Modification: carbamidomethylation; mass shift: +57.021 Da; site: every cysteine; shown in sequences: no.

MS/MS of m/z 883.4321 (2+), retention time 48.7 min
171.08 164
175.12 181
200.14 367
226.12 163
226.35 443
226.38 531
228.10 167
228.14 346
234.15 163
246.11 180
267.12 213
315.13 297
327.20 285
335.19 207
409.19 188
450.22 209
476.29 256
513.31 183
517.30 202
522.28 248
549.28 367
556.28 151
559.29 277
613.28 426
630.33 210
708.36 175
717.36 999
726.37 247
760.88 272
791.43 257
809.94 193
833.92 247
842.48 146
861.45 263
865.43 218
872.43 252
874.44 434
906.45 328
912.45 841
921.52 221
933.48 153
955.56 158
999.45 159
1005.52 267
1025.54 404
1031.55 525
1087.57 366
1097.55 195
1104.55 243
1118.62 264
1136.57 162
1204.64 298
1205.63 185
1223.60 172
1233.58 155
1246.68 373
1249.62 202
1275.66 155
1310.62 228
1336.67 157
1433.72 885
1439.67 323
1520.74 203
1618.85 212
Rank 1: NLVESSMVN(deam)GGLTSQTK
Assignment confidence: confident
PTMs: deamidation on N9
Molecular formula: C72H124N20O29S
Theoretical neutral mass: 1764.8564 Da
Error: -3.8 ppm
Explained intensity: 23%
Species: Homo sapiens
Order not fixed by the main ion series: N1-L2, G10-K17
Ions assigned: p-H2O++ at 874.44 | b6-NH3 at 613.28 | a2 at 200.14 | b2 at 228.14 | y9 at 906.45 | y14 at 1439.67 | b3 at 327.20 | y15-H2O++ at 760.88 | y10 at 1005.52 | y8 at 791.43 | y13 at 1310.62 | y15-H2O at 1520.74 | y12 at 1223.60 | y11 at 1136.57

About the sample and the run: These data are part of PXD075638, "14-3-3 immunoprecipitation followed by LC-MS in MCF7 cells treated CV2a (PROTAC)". Biological source: Homo sapiens. Sample details: strain: MCF7; material: cells; extract: pan-14-3-3 immunoprecipitation. Digested with trypsin. Acquisition: HCD on Orbitrap Exploris 480.